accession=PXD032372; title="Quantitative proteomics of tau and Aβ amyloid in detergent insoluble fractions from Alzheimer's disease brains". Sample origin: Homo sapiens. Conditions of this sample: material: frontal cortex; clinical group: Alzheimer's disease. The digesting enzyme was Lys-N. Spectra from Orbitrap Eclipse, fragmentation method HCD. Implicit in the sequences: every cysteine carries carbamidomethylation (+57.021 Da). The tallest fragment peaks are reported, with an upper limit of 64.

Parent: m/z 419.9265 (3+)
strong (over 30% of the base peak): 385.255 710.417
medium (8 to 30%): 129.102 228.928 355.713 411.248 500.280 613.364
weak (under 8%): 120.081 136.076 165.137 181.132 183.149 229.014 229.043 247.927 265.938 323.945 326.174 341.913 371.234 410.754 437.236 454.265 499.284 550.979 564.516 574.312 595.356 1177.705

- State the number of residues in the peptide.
  The peptide has 10 residues.

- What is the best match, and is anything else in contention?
  KKYKPLDLRP
Confidence in the match: almost certain, 99%

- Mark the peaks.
  385.255 (y3) | 500.280 (y4) | 613.364 (y5) | 710.417 (y6) | 355.713 (y6++) | 129.102 (b2++) | 595.356 (y5-H2O) | 410.754 (y7-H2O++) | 411.248 (y7-NH3++) | 371.234 (b6-NH3++) | 454.265 (int. KPLD) | 136.076 (Y immonium)